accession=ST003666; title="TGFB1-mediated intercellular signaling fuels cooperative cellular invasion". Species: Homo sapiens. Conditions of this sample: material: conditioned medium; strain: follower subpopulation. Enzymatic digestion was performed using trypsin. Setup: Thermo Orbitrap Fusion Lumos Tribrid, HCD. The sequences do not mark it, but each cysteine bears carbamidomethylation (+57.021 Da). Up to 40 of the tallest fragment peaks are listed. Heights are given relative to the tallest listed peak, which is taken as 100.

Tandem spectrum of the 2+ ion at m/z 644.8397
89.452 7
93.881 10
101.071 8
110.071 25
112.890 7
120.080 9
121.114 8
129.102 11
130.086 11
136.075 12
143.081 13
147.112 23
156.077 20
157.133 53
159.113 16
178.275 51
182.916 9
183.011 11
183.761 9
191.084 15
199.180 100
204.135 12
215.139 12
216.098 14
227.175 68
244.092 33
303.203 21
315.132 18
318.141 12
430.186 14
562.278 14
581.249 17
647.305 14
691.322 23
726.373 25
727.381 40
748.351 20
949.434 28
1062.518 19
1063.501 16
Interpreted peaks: 199.180 a2; 227.175 b2; 949.434 y8; 147.112 y1; 748.351 y6; 1062.518 y9; 647.305 y5; 130.086 y1-NH3; 129.102 y1-H2O; 101.071 Imm-Q
Candidate: ILLSNTENQEK, probability 0.99
Molecular formula: C54H93N15O21
Theoretical neutral mass: 1287.6670 Da
Mass error: -1.7 ppm
Share of listed intensity explained: 36%
Cleavages seen: 5 of 10
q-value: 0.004
Species: Homo sapiens
Termini: one end was not made by the enzyme